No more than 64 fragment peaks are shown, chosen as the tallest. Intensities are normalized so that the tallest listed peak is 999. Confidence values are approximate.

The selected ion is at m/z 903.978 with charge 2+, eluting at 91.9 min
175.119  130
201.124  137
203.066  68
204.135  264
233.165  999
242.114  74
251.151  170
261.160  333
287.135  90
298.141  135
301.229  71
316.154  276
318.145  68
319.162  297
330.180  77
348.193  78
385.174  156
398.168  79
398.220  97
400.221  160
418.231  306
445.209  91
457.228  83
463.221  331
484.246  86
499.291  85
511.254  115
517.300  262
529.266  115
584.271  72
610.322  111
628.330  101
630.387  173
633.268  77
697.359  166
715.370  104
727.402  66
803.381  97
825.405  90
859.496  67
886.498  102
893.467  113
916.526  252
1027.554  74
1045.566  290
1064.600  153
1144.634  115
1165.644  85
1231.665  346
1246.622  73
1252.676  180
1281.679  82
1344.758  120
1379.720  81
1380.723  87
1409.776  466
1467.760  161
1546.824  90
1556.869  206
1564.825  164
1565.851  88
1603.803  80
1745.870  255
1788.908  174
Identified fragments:
- y2 +GK, 204.135
- y3 +D, 319.162
- y4 +V, 418.231
- y5 +V, 517.300
- y6 +L, 630.387
- y8 +TQ, 859.496
- y9 +G, 916.526
- y10 +E, 1045.566
- y11 +V, 1144.634
- y12 +S, 1231.665
- y13 +I, 1344.758
- y15 +SD, 1546.824
- b2 +FI, 261.160
- b3 +S, 348.193
- b4 +D, 463.221
- b15, 1603.803
- y4-H2O, 400.221
- y5-H2O, 499.291
- y10-H2O, 1027.554
- b3-H2O, 330.180
- b4-H2O, 445.209
- a2, 233.165
- internal-IS, 201.124
- internal-SD, 203.066
- internal-GTQ, 287.135
- internal-ISD-H2O, 298.141
- internal-ISD, 316.154
Best hit: FISDISVEGTQLVVDGK (confident)
PTMs: none
Formula: C80H131N19O28
Intensity explained: 55%
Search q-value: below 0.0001
Protein: Glyceraldehyde 3-phosphate dehydrogenase NAD(P) binding domain-containing protein (g.25440, A0A1B6EKT3)
Residues the ladder does not order: F1-I2, T10-Q11, G16-K17

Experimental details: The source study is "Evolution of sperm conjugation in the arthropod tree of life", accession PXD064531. Recorded for this sample: organism: Cuerna striata; material: spermatostyles (pooled from several males); extract: SDS-PAGE gel slice, in-gel tryptic digest; fraction: gel slice 2. Peptides were generated by digestion with trypsin. Recorded on Orbitrap Fusion Lumos.